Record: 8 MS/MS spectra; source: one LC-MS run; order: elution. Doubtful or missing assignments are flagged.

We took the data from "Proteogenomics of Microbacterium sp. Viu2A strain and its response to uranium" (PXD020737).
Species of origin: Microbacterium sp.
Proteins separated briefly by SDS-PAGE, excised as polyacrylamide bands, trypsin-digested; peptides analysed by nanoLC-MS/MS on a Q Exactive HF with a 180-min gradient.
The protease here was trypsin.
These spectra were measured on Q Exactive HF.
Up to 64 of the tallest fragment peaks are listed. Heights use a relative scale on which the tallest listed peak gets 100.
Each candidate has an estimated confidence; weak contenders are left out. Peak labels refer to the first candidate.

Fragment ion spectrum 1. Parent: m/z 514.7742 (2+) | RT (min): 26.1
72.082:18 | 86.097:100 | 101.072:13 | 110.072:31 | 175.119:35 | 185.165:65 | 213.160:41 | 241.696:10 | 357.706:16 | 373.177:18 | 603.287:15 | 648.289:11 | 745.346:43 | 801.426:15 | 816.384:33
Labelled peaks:
- 175.119: y1+
- 648.289: y6+
- 745.346: y7+
- 373.177: y7++
- 816.384: y8+
- 213.160: b2+
- 185.165: a2+
- 72.082: imm V
- 86.097: imm L/I
Putative IDs:
#1 IVAPGEDATR: 90%
Calculated mass: 1027.5298 Da
Precursor error: +3.9 ppm
Matched intensity: 78%
Bond coverage: 4 of 9
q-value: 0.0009

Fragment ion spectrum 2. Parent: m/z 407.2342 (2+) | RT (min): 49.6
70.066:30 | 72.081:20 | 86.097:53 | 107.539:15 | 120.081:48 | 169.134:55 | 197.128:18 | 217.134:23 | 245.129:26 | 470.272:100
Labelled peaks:
- 470.272: y4+
- 245.129: b2+
- 217.134: a2+
- 169.134: int. PV-CO
- 197.128: int. PV
- 70.066: imm P
- 72.081: imm V
- 120.081: imm F
Putative IDs:
#1 FPVPTPR: 90%
Calculated mass: 812.4545 Da
Precursor error: -0.8 ppm
Matched intensity: 83%
Bond coverage: 2 of 6
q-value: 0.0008
Protein: Guanylate kinase (gmk, A0AAJ5VEB2)

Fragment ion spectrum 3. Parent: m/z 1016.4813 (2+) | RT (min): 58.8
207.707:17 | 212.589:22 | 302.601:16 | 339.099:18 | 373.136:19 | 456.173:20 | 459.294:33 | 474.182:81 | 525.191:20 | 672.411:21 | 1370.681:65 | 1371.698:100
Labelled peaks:
- 459.294: y4+
- 672.411: y6+
- 1370.681: y13+
- 373.136: b3+
- 474.182: b4+
- 456.173: b4-H2O+
Putative IDs:
#1 (+42.01)-TDNTSTPSDEAAQNVALQK: 90%
Calculated mass: 2030.9393 Da
Precursor error: +4.3 ppm
Matched intensity: 55%
Bond coverage: 5 of 18
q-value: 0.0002
Protein: Universal stress protein (NMQ05_02110, A0ACD4B7J3)

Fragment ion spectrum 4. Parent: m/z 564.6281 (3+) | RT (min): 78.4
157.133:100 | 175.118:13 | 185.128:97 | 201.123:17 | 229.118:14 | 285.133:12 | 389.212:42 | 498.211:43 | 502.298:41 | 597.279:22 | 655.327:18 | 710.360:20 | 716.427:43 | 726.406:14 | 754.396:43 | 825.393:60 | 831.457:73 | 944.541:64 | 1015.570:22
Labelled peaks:
- 175.118: y1+
- 498.211: y3+
- 597.279: y4+
- 710.360: y5+
- 825.393: y6+
- 285.133: b2+
- 655.327: b5+
- 754.396: b6+
- 726.406: a6+
Putative IDs:
#1 FHRDVVIDLVC(+57.02)YR: 99%
Calculated mass: 1690.8613 Da
Precursor error: +0.7 ppm
Matched intensity: 32%
Bond coverage: 8 of 12
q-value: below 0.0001

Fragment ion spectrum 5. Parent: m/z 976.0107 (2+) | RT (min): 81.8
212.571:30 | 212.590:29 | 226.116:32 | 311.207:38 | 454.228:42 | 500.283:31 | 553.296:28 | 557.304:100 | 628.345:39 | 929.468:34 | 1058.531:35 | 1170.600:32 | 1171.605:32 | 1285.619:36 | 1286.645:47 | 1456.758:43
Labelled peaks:
- 500.283: y4+
- 557.304: y5+
- 628.345: y6+
- 929.468: y9+
- 1170.600: y11+
- 1285.619: y12+
- 553.296: b6+
- 226.116: int. PQ
- 454.228: int. PAGID
- 1171.605: y11+ M+1
Putative IDs:
#1 VLDPAGIDLQDSVAGPQQK: 90%
Calculated mass: 1950.0058 Da
Precursor error: +0.5 ppm
Matched intensity: 65%
Bond coverage: 7 of 18
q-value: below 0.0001

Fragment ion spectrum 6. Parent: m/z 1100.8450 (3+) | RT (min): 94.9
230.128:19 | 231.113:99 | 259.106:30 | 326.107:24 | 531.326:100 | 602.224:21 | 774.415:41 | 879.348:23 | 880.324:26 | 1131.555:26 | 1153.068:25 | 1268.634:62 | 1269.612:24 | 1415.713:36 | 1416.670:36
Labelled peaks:
- 531.326: y4+
- 774.415: y6+
- 1131.555: y9+
- 1268.634: y10+
- 1415.713: y11+
- 259.106: b2-NH3+
- 602.224: b6-NH3+
- 879.348: b8-NH3+
Putative IDs:
#1 QFDGNGNYTFGLQEQSVFHEIDQDKIDR: 60%

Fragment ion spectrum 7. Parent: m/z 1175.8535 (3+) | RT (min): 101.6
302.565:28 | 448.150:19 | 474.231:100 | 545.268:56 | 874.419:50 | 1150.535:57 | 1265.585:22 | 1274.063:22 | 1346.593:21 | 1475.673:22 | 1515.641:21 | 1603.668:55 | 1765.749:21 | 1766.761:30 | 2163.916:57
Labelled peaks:
- 474.231: y4+
- 545.268: y5+
- 874.419: y8+
- 1150.535: y10+
- 1265.585: y11+
- 1515.641: y13+
- 1765.749: y15+
- 1346.593: y23++
- 448.150: int. DTC(+57.02)A
- 1766.761: y15+ M+1
Putative IDs:
#1 TVDTC(+57.02)AGEFPALTPYHYSSYDFETEVAPSDR: 90%
Calculated mass: 3524.5354 Da
Precursor error: +0.9 ppm
Matched intensity: 68%
Bond coverage: 8 of 30
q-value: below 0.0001
Protein: Carbamoyl phosphate synthase large chain (carB, A0AAJ5VEA5)

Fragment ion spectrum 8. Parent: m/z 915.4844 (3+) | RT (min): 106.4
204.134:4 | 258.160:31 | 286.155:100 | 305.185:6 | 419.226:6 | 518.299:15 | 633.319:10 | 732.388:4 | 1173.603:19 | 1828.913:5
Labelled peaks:
- 204.134: y2+
- 305.185: y3+
- 419.226: y4+
- 518.299: y5+
- 633.319: y6+
- 732.388: y7+
- 1173.603: y23++
- 286.155: b2+
- 258.160: a2+
Putative IDs:
#1 VWLPSGGSLVIDRTEAMTVVDVNTGK: 90%
Calculated mass: 2743.4215 Da
Precursor error: +3.6 ppm
Matched intensity: 97%
Bond coverage: 8 of 25
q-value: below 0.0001